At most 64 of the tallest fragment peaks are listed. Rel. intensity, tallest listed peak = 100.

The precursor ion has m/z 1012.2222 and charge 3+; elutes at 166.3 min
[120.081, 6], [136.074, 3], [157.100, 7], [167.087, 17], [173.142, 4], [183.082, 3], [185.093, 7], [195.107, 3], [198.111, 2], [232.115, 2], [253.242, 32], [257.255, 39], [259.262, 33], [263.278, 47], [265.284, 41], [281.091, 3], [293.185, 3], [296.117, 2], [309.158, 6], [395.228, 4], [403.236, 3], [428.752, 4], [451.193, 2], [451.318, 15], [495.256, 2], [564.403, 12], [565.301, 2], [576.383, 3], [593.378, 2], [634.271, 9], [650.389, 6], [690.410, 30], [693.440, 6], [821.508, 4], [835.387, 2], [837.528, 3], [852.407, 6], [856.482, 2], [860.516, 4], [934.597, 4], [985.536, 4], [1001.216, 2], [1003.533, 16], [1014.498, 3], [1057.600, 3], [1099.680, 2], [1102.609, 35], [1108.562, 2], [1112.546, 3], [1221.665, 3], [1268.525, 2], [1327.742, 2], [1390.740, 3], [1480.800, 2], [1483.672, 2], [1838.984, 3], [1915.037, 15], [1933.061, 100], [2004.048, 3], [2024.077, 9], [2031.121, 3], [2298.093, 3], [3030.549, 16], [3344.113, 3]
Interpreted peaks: 120.081 [imm F] | 185.093 [internal PS] | 395.228 [internal PPSL] | 451.318 [y1] | 564.403 [y2] | 690.410 [b4] | 693.440 [y3] | 821.508 [y4] | 856.482 [b6-H2O] | 934.597 [y5] | 985.536 [b7-H2O] | 1003.533 [b7] | 1102.609 [b8] | 1838.984 [b15] | 1915.037 [y14-H2O] | 1933.061 [y14]
Top candidate: [TMTpro]-ASLNPSEVPPSLVNEDFLQELK[TMTpro] 90%
Elemental formula: C124[13C]14H222N28[15N]4O43
Mass error: -2.4 ppm
Backbone bonds with an ion: 9 of 21
Protein's organism: Cricetulus griseus
Residues whose order the peaks leave open: A1-N4, P5-E7, P9-E15, D16-F17

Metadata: Sampled organism(s): Cricetulus griseus. Sample details: run type: fraction series; strain: CHO-K1 GS; material: cells; extract: tryptic peptides, high pH reversed-phase fraction; fraction: fraction 3. The sample was digested using trypsin. Which instrument? timsTOF Pro.